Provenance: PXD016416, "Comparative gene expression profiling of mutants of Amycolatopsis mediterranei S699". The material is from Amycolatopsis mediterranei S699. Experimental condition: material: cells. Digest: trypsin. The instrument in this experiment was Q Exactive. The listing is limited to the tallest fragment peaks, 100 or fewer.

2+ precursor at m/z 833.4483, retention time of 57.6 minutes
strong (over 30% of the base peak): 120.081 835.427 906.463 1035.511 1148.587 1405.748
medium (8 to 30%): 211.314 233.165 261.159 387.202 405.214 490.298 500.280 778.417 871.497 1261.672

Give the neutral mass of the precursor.
M = (m/z − 1.00728) × 2 = 1664.882 Da.

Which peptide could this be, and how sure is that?
LFGSLIEAGLVDEFR, probability 0.99

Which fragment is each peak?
[(120.081, "F immonium"), (233.165, "a2"), (261.159, "b2"), (387.202, "b4-18"), (405.214, "b4"), (500.280, "b5-18"), (778.417, "y6"), (835.427, "y7"), (906.463, "y8"), (1035.511, "y9"), (1148.587, "y10"), (1261.672, "y11"), (1405.748, "y13")]